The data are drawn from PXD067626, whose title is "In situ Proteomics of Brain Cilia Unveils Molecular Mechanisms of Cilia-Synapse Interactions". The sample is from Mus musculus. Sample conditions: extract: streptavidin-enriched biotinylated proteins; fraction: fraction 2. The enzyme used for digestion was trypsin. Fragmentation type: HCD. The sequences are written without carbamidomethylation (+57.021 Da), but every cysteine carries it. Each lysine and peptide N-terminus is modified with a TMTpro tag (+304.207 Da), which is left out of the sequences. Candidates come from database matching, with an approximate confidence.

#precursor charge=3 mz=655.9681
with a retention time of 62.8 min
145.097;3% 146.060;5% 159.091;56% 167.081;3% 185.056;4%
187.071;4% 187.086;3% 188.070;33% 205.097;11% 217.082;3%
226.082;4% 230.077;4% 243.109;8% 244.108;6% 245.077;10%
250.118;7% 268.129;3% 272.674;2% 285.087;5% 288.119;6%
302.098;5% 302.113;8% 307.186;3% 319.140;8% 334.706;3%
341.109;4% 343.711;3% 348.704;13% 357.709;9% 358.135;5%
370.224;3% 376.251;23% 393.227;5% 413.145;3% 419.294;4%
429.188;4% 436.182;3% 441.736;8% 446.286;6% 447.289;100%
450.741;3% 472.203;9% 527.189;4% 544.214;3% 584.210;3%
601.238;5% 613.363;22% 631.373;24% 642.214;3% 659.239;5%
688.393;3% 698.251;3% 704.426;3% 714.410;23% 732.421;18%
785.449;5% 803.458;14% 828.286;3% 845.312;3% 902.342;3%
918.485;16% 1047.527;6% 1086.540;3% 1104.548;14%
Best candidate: AAPSTADEGWDNQNW - 0.99
Mods: only the fixed ones | Calculated monoisotopic mass: 1964.8825 Da | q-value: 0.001 | From protein: ADP-ribosylation factor GTPase-activating protein 1 (Arfgap1, Q9EPJ9) | Protein positions: 400-414 | Organism: Mus musculus | Order not shown by the fragments: P3-S4, W10-Q13
Fragment ions: 159.09 is imm W; 187.07 is internal AD; 187.09 is y1-18; 205.10 is y1; 217.08 is internal DE-28; 230.08 is internal DN; 243.11 is internal NQ; 244.11 is internal GW; 245.08 is internal DE; 288.12 is internal TAD; 302.10 is internal DEG; 302.11 is y2-17; 319.14 is y2; 358.14 is internal DNQ; 376.25 is b1; 419.29 is a2; 429.19 is y3-18; 447.29 is b2; 472.20 is internal PSTAD; 544.21 is y4-17; 613.36 is b4-18; 631.37 is b4; 659.24 is y5-17; 704.43 is a5; 714.41 is b5-18; 732.42 is b5; 785.45 is b6-18; 803.46 is b6; 902.34 is y7-17; 918.49 is b7; 1047.53 is b8; 1086.54 is b9-18; 1104.55 is b9